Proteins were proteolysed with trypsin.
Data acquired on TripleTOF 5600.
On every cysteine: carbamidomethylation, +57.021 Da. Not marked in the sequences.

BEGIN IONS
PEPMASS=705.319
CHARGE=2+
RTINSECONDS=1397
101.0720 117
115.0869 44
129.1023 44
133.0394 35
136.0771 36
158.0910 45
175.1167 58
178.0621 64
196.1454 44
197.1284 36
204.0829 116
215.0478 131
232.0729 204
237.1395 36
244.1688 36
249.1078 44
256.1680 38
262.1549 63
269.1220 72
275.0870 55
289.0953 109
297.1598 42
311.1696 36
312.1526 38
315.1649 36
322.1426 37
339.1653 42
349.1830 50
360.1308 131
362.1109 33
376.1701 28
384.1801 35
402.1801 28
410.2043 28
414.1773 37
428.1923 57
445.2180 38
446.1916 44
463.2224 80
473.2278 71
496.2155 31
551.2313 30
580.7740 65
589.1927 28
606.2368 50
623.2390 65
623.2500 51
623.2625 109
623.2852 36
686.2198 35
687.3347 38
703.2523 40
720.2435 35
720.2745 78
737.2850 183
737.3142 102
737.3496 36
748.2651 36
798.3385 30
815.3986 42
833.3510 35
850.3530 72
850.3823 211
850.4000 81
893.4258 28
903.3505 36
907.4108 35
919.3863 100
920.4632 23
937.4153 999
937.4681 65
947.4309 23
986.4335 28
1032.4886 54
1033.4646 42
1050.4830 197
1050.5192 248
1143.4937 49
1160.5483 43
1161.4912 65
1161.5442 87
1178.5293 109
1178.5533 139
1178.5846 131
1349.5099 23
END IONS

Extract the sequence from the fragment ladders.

Charge 2+ and m/z 705.319 put the neutral mass of the precursor at 1408.623 Da.

We read the y series from the C-terminus, starting from water plus a proton (19.018):
y1 175.1167: +156.0989 = R
y2 262.1549: +87.0382 = S
y3 349.1830: +87.0281 = S
y4 463.2224: +114.0394 = N
y5 623.2625: +160.0401 = C(+57.02)
y7 850.3823: +227.1198 = a gap, perhaps A + R, or L/I + N, or Q + V
y8 937.4153: +87.0330 = S
y9 1050.4830: +113.0677 = L/I
y10 1178.5533: +128.0703 = Q
Beyond the last y ion, up to the whole peptide (MH+): 231.08 = a gap, perhaps A + C(+57.02)

Starting from a proton (1.007), the b series reads from the N-terminus:
b2 232.0729: +231.0656 = a gap, perhaps A + C(+57.02)
b3 360.1308: +128.0579 = Q

Reading, N- to C-terminus: [231.0656]QLS[227.1198]CNSSR (unresolved stretches are given as masses). Any L could be I.

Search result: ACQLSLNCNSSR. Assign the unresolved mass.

AC[Carbamidomethyl] accounts for the 231.0656 gap (calc. 231.068).
LN accounts for the 227.1198 gap (calc. 227.127).
Peptide mass: 1408.619 Da (calculated).

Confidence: confident, 99%
Peaks accounted for: y8 at 937.4153, y7 at 850.3823, b2 at 232.0729, y9 at 1050.4830, y6 at 737.2850, y10 at 1178.5533, b3 at 360.1308, a2 at 204.0829, internal CQ at 289.0953, y5 at 623.2625, y8-18 at 919.3863, y10-17 at 1161.5442, y4 at 463.2224, y6-17 at 720.2745, y10-18^2+ at 580.7740, y2 at 262.1549, y1 at 175.1167, y9-18 at 1032.4886, y3 at 349.1830, y5-17 at 606.2368, y1-17 at 158.0910, y4-17 at 446.1916, y10-18 at 1160.5483, y9-17 at 1033.4646, y4-18 at 445.2180, internal SLN at 315.1649, y7-17 at 833.3510, internal CNS at 362.1109, internal CQL at 402.1801